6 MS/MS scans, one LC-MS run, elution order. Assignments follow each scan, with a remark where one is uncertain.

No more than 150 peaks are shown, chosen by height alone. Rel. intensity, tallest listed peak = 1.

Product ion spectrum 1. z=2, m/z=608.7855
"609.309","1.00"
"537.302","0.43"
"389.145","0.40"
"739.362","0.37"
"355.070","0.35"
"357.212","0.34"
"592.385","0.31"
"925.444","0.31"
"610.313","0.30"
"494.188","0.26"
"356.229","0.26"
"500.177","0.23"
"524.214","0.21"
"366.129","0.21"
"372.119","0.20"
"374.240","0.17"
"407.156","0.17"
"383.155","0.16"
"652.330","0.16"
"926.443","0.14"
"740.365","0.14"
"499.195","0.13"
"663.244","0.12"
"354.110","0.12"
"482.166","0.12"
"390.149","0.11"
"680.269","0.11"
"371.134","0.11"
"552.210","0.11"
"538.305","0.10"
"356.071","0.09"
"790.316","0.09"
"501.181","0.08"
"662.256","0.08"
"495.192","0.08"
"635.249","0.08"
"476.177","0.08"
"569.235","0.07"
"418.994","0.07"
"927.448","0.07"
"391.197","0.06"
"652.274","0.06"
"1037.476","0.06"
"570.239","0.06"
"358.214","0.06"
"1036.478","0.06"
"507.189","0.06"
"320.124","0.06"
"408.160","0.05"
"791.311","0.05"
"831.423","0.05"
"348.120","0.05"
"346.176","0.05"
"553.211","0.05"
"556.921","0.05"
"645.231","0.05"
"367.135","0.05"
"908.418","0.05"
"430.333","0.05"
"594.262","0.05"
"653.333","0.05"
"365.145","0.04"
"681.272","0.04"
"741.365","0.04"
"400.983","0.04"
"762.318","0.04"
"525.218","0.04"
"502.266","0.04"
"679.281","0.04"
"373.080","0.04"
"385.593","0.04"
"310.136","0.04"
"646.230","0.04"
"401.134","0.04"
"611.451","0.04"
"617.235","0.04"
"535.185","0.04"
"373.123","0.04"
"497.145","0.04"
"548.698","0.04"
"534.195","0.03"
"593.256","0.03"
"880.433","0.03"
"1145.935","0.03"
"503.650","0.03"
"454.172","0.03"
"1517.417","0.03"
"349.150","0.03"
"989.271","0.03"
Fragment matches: 374.24 y3 +QVK, 537.30 y4 +Y, 652.33 y5 +D, 739.36 y6 +S, 925.44 y7 +W, 680.27 b5, 356.23 y3-H2O, 357.21 y3-NH3, 908.42 y7-NH3, 1036.48 y8-NH3, 662.26 b5-H2O, 663.24 b5-NH3, 652.27 a5, 348.12 int. SDY-H2O, 366.13 int. SDY, 371.13 int. WSD-H2O, 389.15 int. WSD, 391.20 int. YQV, 407.16 int. DYQ, 494.19 int. SDYQ, 552.21 int. WSDY, 358.21 y3-NH3 13C, 367.14 int. SDY 13C, 390.15 int. WSD 13C, 408.16 int. DYQ 13C, 495.19 int. SDYQ 13C, 538.31 y4 13C, 553.21 int. WSDY 13C, 653.33 y5 13C, 681.27 b5 13C, 740.37 y6 13C, 741.37 y6 13C2, 926.44 y7 13C, 927.45 y7 13C2, 1037.48 y8-NH3 13C
Proposed peptide: YQWSDYQVK, probability 95%
Cleavages seen: 5 of 8
Precursor neutral mass: 1215.556 Da

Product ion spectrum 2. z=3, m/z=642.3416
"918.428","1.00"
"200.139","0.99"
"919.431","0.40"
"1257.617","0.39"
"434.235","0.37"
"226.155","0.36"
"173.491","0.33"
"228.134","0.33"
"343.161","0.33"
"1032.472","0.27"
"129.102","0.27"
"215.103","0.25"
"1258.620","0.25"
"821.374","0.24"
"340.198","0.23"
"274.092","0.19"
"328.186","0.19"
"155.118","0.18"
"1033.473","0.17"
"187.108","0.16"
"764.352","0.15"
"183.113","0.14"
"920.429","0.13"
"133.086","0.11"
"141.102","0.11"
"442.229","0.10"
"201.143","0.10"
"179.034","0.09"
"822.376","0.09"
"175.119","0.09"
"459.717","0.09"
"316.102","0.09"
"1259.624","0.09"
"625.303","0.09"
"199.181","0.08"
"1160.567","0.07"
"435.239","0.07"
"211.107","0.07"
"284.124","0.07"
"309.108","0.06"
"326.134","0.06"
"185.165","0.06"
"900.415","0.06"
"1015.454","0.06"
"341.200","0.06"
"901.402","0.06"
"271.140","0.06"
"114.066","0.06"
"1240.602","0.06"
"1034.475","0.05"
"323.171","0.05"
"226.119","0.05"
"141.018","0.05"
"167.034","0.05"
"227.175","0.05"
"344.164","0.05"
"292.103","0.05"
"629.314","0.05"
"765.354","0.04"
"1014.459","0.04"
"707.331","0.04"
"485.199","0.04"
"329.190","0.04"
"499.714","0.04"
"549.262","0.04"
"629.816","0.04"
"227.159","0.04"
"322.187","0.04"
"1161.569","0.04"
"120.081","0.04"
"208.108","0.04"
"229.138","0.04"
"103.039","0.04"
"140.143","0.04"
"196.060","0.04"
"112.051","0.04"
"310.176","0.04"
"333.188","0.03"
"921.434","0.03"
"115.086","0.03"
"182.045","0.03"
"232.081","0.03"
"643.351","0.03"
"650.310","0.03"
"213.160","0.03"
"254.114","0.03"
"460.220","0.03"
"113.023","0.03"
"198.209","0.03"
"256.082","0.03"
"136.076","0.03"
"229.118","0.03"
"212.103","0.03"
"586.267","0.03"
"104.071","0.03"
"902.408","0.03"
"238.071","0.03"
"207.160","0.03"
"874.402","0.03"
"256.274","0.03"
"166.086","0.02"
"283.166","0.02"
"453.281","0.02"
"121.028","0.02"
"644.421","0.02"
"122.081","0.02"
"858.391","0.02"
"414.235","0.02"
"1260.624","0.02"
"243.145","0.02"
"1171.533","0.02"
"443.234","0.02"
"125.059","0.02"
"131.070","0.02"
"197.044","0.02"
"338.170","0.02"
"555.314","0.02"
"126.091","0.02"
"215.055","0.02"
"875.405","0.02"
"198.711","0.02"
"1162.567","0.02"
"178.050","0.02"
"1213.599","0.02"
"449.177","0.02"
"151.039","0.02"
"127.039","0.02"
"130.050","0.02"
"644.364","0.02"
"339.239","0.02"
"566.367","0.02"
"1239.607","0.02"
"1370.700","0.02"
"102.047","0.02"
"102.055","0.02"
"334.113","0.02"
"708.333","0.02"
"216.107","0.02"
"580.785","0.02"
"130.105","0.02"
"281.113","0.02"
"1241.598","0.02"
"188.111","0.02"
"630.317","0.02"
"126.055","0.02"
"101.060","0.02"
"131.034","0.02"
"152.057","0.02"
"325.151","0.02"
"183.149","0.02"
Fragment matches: 175.12 y1 +R, 333.19 y3 +SA, 434.24 y4 +T, 549.26 y5 +D, 650.31 y6 +T, 707.33 y7 +G, 764.35 y8 +G, 821.37 y9 +G, 918.43 y10 +P, 459.72 y10++, 1032.47 y11 +N, 1160.57 y12 +K, 580.79 y12++, 1257.62 y13 +P, 629.31 y13++, 1370.70 y14 +I, 228.13 b2 +NI, 343.16 b3 +D, 442.23 b4 +V, 555.31 b5 +I, 900.42 y10-H2O, 901.40 y10-NH3, 1014.46 y11-H2O, 1239.61 y13-H2O, 1240.60 y13-NH3, 211.11 b2-NH3, 325.15 b3-H2O, 326.13 b3-NH3, 200.14 a2, 414.24 a4, 185.17 int. VI-CO, 187.11 int. DV-CO, 199.18 int. II-CO, 212.10 int. NP, 213.16 int. VI, 215.10 int. DV, 226.16 int. PK, 227.18 int. II, 229.12 int. ID, 243.15 int. KN, 328.19 int. IDV, 339.24 int. IPK, 340.20 int. PKN, 453.28 int. IPKN, 485.20 int. PGGGTD, 188.11 int. DV-CO 13C, 201.14 a2 13C, 216.11 int. DV 13C, 227.16 int. PK 13C, 229.14 b2 13C, 329.19 int. IDV 13C, 341.20 int. PKN 13C, 344.16 b3 13C, 435.24 y4 13C, 443.23 b4 13C, 460.22 y10++ 13C, 629.82 y13++ 13C, 630.32 y13++ 13C2, 708.33 y7 13C, 765.35 y8 13C, 822.38 y9 13C, 902.41 y10-NH3 13C, 919.43 y10 13C, 920.43 y10 13C2, 921.43 y10 13C3, 1033.47 y11 13C, 1034.48 y11 13C2, 1161.57 y12 13C, 1162.57 y12 13C2, 1241.60 y13-NH3 13C, 1258.62 y13 13C, 1259.62 y13 13C2, 1260.62 y13 13C3
Proposed peptide: NIDVIIPKNPGGGTDTSAR, probability 99%
Cleavages seen: 16 of 18
Precursor neutral mass: 1924.003 Da

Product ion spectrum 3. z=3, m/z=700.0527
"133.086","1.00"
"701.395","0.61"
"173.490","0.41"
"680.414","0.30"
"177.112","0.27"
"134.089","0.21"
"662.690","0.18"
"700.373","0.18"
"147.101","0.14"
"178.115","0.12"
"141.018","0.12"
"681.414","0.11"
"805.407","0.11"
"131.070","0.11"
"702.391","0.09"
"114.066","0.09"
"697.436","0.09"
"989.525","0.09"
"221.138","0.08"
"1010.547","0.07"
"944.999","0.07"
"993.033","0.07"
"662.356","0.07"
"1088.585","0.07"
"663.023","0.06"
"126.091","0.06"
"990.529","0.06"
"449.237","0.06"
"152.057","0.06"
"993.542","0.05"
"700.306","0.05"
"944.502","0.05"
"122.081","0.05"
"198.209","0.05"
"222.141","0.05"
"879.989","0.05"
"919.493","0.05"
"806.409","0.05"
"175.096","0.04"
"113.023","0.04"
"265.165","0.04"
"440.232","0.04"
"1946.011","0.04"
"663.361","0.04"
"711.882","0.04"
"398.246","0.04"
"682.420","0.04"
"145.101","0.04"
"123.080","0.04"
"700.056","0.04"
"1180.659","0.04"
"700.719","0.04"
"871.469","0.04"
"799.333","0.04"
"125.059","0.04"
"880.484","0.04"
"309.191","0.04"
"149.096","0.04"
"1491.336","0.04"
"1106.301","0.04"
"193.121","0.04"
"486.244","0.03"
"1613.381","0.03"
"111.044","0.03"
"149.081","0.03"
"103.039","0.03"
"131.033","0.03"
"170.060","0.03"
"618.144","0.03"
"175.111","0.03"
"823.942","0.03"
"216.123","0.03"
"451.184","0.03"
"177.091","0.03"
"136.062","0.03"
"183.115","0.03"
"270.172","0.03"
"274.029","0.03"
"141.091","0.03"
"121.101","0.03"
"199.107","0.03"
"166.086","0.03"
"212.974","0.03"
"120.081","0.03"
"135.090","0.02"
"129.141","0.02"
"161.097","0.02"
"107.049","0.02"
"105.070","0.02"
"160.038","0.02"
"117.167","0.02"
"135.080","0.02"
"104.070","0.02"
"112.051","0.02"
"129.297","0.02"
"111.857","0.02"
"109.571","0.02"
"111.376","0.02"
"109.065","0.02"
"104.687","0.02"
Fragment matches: 805.41 y7, 989.53 y9 +AL, 1088.59 y10 +V, 879.99 y16++, 944.50 y17++ +E, 993.03 y18++ +P, 662.36 y18+++, 1010.55 b9, 1180.66 b11 +VA, 871.47 y16-NH3++, 700.06 p+++, 806.41 y7 13C, 880.48 y16++ 13C, 945.00 y17++ 13C, 990.53 y9 13C, 993.54 y18++ 13C
Proposed peptide: IPELSQQTLVALNEADKTK, probability 90%
Cleavages seen: 7 of 18
Precursor neutral mass: 2097.136 Da

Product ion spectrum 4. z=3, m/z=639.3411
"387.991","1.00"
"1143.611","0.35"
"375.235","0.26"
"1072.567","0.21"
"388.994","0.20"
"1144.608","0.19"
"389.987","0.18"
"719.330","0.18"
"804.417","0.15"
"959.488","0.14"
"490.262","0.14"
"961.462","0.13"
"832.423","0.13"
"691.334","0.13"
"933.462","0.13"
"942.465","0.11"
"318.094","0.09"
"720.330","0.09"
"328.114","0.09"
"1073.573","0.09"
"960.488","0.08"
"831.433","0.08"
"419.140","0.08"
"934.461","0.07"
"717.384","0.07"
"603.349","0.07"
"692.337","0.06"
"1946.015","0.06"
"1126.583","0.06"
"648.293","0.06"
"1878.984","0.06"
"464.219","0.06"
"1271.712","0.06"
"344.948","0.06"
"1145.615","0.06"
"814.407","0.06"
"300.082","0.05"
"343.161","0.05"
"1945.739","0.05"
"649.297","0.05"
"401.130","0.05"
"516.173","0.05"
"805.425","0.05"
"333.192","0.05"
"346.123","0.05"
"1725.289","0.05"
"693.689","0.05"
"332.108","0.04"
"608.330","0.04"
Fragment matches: 375.24 y3 +LSR, 490.26 y4 +D, 603.35 y5 +L, 717.38 y6 +N, 831.43 y7 +N, 959.49 y8 +Q, 1072.57 y9 +L, 1143.61 y10 +A, 1271.71 y11 +K, 814.41 y7-NH3, 942.47 y8-NH3, 1126.58 y10-NH3, 300.08 int. DDS-H2O, 318.09 int. DDS, 332.11 int. TDD, 343.16 int. NLD, 419.14 int. TDDS, 960.49 y8 13C, 1073.57 y9 13C, 1144.61 y10 13C, 1145.62 y10 13C2
Proposed peptide: LTDDSLKALQNNLDLSR, probability 99%
Cleavages seen: 9 of 16
Precursor neutral mass: 1915.001 Da

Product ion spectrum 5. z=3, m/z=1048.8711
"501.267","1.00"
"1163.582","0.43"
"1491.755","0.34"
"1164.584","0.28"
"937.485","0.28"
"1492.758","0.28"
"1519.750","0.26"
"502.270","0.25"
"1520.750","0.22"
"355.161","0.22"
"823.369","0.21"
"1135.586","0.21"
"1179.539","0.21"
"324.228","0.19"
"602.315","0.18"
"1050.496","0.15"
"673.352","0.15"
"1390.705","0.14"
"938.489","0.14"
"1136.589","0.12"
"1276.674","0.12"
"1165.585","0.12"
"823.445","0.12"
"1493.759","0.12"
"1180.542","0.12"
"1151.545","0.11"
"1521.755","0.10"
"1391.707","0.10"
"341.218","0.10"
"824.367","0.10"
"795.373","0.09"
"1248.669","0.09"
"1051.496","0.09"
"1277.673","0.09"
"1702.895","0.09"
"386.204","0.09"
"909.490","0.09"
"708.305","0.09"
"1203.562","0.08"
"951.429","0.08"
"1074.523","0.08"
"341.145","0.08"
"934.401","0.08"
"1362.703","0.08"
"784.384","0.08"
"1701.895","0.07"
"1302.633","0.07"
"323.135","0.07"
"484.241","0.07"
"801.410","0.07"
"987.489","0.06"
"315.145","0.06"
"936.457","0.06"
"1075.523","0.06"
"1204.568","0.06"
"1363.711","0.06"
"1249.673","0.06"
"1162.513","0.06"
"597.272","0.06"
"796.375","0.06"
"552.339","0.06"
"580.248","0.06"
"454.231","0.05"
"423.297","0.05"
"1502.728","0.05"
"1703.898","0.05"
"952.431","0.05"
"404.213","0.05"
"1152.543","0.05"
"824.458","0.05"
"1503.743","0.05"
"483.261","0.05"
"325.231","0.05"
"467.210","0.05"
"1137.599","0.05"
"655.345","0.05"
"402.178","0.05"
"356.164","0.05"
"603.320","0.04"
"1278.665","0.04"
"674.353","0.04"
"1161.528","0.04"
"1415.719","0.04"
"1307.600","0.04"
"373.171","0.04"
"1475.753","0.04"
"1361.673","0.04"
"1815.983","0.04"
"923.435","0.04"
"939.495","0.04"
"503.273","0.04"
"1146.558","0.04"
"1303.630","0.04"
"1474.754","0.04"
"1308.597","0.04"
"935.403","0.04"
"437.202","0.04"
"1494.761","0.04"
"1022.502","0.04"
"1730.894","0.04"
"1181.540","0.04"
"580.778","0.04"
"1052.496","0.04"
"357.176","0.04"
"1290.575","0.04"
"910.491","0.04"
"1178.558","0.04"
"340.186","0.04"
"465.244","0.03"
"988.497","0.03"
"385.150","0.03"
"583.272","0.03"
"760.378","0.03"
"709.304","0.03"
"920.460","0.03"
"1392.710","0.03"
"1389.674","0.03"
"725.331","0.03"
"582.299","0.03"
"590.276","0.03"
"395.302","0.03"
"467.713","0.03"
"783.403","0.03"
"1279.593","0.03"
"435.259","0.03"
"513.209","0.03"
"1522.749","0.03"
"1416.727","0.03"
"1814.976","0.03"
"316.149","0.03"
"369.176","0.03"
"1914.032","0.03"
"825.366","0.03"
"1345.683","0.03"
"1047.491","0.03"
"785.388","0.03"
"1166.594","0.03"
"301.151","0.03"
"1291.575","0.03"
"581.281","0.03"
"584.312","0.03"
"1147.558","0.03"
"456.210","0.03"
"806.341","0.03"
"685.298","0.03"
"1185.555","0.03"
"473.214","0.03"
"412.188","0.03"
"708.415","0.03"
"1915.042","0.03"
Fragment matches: 404.21 y3 +EQK, 501.27 y4 +P, 602.32 y5 +T, 673.35 y6 +A, 801.41 y7 +Q, 987.49 y8 +W, 1074.52 y9 +S, 1203.56 y10 +E, 1302.63 y11 +V, 1415.72 y12 +L, 341.22 b3 +IVQ, 708.42 b6 +PNR, 823.45 b7 +D, 937.49 b8 +N, 1163.58 b10 +PE, 582.30 b10++, 1276.67 b11 +I, 1390.71 b12 +N, 1519.75 b13 +E, 760.38 b13++, 386.20 y3-H2O, 483.26 y4-H2O, 484.24 y4-NH3, 655.35 y6-H2O, 783.40 y7-H2O, 784.38 y7-NH3, 1185.56 y10-H2O, 920.46 b8-NH3, 1146.56 b10-NH3, 1502.73 b13-NH3, 909.49 a8, 1135.59 a10, 1248.67 a11, 1491.76 a13, 301.15 int. QAT, 315.15 int. WQ, 316.15 int. VES, 323.14 int. NPE-H2O, 324.23 int. PIL, 340.19 int. PEI, 341.15 int. NPE, 355.16 int. PEQ, 357.18 int. EIN, 402.18 int. SWQ, 423.30 int. PILV, 454.23 int. NPEI, 456.21 int. TPEQ, 473.21 int. SWQA, 552.34 int. PILVE, 583.27 int. PEINE, 597.27 int. PNRDN, 325.23 int. PIL 13C, 356.16 int. PEQ 13C, 502.27 y4 13C, 503.27 y4 13C2, 603.32 y5 13C, 674.35 y6 13C, 785.39 y7-NH3 13C, 910.49 a8 13C, 938.49 b8 13C, 939.50 b8 13C2, 988.50 y8 13C, 1075.52 y9 13C, 1136.59 a10 13C, 1137.60 a10 13C2, 1147.56 b10-NH3 13C, 1164.58 b10 13C, 1165.59 b10 13C2, 1166.59 b10 13C3, 1204.57 y10 13C, 1249.67 a11 13C, 1277.67 b11 13C, 1303.63 y11 13C, 1391.71 b12 13C, 1392.71 b12 13C2, 1416.73 y12 13C, 1492.76 a13 13C, 1493.76 a13 13C2, 1494.76 a13 13C3, 1503.74 b13-NH3 13C, 1520.75 b13 13C, 1521.76 b13 13C2, 1522.75 b13 13C3
Proposed peptide: IVQPNRDNPEINEPILVESWQATPEQK, probability 99%
Cleavages seen: 18 of 26
Precursor neutral mass: 3143.591 Da

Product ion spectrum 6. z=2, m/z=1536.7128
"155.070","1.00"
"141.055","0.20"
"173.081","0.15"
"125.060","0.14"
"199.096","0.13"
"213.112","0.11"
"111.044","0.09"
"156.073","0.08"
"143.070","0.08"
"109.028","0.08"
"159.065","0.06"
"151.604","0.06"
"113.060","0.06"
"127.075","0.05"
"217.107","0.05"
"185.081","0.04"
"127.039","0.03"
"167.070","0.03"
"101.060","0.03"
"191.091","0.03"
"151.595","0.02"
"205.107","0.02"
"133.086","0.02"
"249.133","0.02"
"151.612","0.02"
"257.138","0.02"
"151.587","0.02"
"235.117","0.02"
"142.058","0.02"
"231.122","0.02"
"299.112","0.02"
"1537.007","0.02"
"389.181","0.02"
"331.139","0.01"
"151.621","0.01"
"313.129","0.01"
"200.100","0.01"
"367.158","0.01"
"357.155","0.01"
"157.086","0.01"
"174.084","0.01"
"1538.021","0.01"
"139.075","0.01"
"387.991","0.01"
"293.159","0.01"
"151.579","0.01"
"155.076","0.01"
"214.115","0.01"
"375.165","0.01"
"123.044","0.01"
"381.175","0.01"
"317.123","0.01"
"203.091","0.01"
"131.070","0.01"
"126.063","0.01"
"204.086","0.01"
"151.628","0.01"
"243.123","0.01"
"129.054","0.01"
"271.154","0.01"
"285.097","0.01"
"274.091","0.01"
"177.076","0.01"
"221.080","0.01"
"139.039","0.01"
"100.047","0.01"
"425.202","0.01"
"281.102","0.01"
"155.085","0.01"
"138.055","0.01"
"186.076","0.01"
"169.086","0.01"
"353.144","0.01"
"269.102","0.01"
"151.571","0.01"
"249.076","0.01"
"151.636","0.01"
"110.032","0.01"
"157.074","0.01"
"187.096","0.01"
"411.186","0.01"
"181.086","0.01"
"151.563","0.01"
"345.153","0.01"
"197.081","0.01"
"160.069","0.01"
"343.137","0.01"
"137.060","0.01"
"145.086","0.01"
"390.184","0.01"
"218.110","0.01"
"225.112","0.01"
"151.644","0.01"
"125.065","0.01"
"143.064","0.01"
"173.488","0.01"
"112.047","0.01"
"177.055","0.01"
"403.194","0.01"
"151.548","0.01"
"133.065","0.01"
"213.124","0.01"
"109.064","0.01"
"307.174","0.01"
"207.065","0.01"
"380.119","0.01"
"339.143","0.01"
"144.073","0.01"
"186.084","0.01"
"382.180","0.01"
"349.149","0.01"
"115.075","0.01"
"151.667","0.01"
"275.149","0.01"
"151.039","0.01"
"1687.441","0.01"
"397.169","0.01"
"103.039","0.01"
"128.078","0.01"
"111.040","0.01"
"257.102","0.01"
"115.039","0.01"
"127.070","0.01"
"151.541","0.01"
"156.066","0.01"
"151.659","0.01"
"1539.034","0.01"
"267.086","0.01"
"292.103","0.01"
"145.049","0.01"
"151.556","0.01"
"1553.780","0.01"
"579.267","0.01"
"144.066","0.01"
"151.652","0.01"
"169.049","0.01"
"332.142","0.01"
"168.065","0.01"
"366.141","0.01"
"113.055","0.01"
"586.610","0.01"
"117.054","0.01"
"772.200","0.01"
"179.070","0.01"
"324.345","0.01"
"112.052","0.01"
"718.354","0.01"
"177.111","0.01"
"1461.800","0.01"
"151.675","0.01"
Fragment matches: no assignments
Proposed peptide: unidentified
Precursor neutral mass: 3071.411 Da

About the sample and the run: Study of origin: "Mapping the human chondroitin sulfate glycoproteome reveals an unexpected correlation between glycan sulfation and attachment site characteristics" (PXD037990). Sample conditions: organism: Homo sapiens; material: urine; clinical group: healthy; extract: strong anion exchange enriched chondroitin sulfate glycopeptides. The sample was digested using trypsin. The instrument was Orbitrap Fusion, and the fragmentation method was HCD.